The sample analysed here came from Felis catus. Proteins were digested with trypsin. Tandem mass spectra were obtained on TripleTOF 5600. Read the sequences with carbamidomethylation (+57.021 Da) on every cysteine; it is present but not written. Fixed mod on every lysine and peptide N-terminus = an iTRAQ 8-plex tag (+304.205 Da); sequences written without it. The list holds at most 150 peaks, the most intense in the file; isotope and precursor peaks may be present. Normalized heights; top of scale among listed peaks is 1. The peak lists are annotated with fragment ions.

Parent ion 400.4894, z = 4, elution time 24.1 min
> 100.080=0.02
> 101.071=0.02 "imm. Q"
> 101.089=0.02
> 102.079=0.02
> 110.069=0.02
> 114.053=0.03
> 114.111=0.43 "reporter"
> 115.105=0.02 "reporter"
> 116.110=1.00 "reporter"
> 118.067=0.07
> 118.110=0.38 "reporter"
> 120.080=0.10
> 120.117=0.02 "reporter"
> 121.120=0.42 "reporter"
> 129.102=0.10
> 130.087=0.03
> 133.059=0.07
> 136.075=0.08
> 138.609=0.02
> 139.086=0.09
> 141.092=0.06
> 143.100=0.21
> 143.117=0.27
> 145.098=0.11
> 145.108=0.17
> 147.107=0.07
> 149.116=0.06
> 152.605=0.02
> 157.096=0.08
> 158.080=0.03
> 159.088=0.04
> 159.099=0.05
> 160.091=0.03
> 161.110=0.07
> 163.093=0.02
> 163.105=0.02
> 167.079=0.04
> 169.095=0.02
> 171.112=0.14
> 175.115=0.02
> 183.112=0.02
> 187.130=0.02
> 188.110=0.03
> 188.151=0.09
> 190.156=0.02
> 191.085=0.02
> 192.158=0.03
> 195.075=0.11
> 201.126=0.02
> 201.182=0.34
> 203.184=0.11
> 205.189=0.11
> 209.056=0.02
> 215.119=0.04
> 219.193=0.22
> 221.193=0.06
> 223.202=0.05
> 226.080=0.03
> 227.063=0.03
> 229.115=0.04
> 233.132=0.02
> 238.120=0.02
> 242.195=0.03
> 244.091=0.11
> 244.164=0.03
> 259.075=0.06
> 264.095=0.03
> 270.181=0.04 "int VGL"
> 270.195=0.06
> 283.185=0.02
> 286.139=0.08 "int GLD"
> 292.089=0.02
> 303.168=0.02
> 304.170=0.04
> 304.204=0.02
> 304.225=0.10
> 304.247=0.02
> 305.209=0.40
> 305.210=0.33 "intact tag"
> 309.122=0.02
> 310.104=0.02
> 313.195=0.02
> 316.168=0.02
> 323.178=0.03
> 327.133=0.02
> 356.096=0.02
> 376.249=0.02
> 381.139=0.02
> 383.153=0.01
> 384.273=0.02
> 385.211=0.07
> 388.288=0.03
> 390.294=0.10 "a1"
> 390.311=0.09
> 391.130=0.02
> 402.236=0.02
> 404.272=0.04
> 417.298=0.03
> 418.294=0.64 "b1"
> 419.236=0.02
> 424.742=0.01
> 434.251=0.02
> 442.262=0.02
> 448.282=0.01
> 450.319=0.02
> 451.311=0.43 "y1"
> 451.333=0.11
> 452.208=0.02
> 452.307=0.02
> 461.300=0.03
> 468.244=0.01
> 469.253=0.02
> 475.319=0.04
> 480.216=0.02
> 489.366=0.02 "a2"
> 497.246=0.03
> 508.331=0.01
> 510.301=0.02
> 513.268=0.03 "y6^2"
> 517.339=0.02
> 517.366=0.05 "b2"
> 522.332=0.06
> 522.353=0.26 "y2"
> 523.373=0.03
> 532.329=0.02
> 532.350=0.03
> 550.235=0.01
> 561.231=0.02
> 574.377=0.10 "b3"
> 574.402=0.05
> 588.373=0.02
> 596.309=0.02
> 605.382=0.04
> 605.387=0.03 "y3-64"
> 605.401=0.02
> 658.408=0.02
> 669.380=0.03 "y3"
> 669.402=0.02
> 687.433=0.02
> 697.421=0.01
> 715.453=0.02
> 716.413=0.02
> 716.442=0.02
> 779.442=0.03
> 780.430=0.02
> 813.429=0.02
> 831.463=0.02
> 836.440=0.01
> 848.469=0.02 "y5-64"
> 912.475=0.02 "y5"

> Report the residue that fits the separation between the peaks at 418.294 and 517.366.
They sit 99.072 apart, and that matches valine (V) (residue mass 99.068).

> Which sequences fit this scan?
IVGLDQM(ox)AK (prob. 0.98)

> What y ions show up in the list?
y1, y2, y3, y5 and y6.

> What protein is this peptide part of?
Myosin heavy chain 11 (MYH11, A0ABI7XLU1), residues 632 to 640.

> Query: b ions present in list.
b1, b2 and b3.